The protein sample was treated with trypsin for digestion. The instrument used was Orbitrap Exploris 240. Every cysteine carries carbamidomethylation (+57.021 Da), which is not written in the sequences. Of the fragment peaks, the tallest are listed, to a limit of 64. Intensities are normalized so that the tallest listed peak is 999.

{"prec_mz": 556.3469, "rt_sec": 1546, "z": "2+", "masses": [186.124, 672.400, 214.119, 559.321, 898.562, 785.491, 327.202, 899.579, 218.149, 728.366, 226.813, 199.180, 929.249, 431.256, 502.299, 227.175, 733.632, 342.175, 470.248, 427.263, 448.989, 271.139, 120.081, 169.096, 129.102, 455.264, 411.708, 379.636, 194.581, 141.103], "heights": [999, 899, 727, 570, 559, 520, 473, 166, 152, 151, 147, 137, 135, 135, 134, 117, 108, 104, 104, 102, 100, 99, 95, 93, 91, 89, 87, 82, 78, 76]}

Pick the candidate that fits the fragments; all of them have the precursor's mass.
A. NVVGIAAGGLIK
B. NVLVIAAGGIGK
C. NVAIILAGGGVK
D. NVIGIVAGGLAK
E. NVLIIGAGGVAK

Choice E (NVLIIGAGGVAK). The number of matched b and y ions is 2 for A, 6 for B, 2 for C, 5 for D and 9 for E.

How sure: high, 99%
Peak annotations: {"129.102": "y1-H2O+", "186.124": "a2+", "199.180": "int(LI-CO)", "214.119": "b2+", "218.149": "y2+", "227.175": "int(LI)", "327.202": "b3+", "431.256": "y5+", "502.299": "y6+", "559.321": "y7+", "672.400": "y8+", "785.491": "y9+", "898.562": "y10+"}